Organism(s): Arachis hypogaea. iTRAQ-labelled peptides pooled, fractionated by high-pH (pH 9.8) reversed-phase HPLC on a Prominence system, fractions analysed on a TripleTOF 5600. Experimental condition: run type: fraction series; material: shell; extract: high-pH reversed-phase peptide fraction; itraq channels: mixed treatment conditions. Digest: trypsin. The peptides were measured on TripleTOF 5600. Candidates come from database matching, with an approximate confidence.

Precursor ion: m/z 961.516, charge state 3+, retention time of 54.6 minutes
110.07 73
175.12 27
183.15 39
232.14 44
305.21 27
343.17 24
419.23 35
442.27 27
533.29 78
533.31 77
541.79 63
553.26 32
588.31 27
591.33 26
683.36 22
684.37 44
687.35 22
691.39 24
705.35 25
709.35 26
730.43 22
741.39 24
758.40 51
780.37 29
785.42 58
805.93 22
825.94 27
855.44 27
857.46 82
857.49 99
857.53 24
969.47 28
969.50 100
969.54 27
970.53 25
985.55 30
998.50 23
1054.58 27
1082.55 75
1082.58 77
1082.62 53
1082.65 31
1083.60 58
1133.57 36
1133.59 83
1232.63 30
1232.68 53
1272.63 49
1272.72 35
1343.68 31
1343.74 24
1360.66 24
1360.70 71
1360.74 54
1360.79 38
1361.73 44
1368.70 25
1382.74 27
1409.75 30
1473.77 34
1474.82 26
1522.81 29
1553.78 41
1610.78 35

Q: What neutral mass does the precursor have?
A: It comes to 2881.526 Da, via (m/z − 1.00728) × 3.

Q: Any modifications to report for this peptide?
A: Yes, the peptide carries an iTRAQ 8-plex tag on the N-terminus.

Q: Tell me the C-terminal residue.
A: Arginine (R).

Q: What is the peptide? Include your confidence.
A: (+304.21)-NNPQVLGMNHIQVFEAVVNELGR
Estimated confidence: very strong, 99%

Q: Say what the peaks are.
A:
- 110.07: imm H
- 232.14: y2
- 305.21: cleaved tag
- 533.29: b2
- 588.31: y5
- 705.35: b10++
- 741.39: b4-NH3
- 758.40: b4
- 805.93: y14++
- 825.94: b12++
- 857.49: b5
- 969.50: y9-NH3
- 1133.59: y10
- 1232.63: y22++
- 1232.68: y11
- 1343.68: y12-NH3
- 1360.74: y12
- 1409.75: b10
- 1522.81: b11

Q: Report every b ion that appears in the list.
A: b2, b4, b5, b10, b11 and b12.

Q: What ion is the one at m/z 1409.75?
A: The peak at m/z 1409.75 is the ion b10, which here means the first 10 residues (NNPQVLGMNH), charge 1+.

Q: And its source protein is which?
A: Glycoside hydrolase family 5 domain-containing protein (Ahy_A02g005385, A0A445E6U9), residues 121 to 143.

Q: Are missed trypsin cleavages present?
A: Zero.